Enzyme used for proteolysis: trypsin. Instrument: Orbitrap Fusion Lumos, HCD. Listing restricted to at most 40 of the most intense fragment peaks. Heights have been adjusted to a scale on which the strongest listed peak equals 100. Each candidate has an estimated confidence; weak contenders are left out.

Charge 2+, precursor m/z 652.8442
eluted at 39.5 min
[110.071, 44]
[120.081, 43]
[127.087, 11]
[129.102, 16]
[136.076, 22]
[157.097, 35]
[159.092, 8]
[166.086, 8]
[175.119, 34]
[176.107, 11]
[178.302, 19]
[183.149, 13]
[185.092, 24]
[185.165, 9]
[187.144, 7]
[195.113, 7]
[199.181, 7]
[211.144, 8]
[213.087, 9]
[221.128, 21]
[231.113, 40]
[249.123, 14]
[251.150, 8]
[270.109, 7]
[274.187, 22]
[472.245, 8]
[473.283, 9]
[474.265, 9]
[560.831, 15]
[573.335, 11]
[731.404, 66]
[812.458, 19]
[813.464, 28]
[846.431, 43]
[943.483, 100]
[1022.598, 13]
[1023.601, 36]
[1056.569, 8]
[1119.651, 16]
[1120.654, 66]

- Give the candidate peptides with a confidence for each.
  FTLPDGTVAEVR, firm

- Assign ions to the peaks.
  120.08 immonium F | 175.12 y1 | 183.15 internal-LP-CO | 185.09 internal-PD-CO | 211.14 internal-LP | 213.09 internal-PD | 221.13 a2 | 231.11 b2-H2O | 249.12 b2 | 270.11 internal-PDG | 274.19 y2 | 472.25 y9²⁺ | 474.27 y4 | 573.34 y5 | 731.40 y7 | 846.43 y8 | 943.48 y9 | 1056.57 y10

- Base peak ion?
  The peak at m/z 943.483 is assigned to y9, which represents the last 9 residues (PDGTVAEVR), charge 1+.

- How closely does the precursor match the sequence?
  -2.6 ppm, based on a calculated m/z of 652.8459.